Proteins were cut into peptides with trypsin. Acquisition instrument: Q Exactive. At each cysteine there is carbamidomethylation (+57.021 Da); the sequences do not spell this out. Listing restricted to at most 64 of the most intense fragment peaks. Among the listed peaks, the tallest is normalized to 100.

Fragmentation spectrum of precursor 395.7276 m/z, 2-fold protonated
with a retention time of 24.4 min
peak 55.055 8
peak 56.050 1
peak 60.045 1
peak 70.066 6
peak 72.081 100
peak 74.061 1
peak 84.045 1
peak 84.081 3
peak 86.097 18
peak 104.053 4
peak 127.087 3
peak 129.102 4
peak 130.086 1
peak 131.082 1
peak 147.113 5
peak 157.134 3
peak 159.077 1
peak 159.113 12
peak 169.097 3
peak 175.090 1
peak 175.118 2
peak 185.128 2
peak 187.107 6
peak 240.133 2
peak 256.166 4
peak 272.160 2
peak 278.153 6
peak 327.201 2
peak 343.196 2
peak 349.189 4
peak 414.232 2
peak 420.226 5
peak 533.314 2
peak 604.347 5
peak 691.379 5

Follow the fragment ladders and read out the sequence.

The precursor at m/z 395.7276, charge 2+, has a neutral mass of 789.441 Da.

With water plus a proton (19.018) as the starting point, the y ladder from the C-terminus reads:
y1 147.113: +128.095 = K
y2 278.153: +131.040 = M
y3 349.189: +71.036 = A
y4 420.226: +71.037 = A
y5 533.314: +113.088 = L/I
y6 604.347: +71.033 = A
y7 691.379: +87.032 = S
Intact peptide (MH+) less the final y ion: 99.07 = V

Result: VSAIAAMK, 789.442 Da (calculated). The ladders do not distinguish L from I.

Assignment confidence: 0.99
Assignments: 60.045 imm(S), 72.081 imm(V), 84.081 imm(K-NH3), 86.097 imm(L/I), 104.053 imm(M), 129.102 y_1-H2O, 130.086 y_1-NH3, 131.082 internal-SA-CO, 147.113 y_1, 157.134 internal-AI-CO, 159.077 internal-SA, 159.113 a_2, 169.097 b_2-H2O, 185.128 internal-AI, 187.107 b_2, 240.133 b_3-H2O, 256.166 internal-AIA, 272.160 internal-SAI, 278.153 y_2, 327.201 internal-AIAA, 343.196 internal-SAIA, 349.189 y_3, 420.226 y_4, 533.314 y_5, 604.347 y_6, 691.379 y_7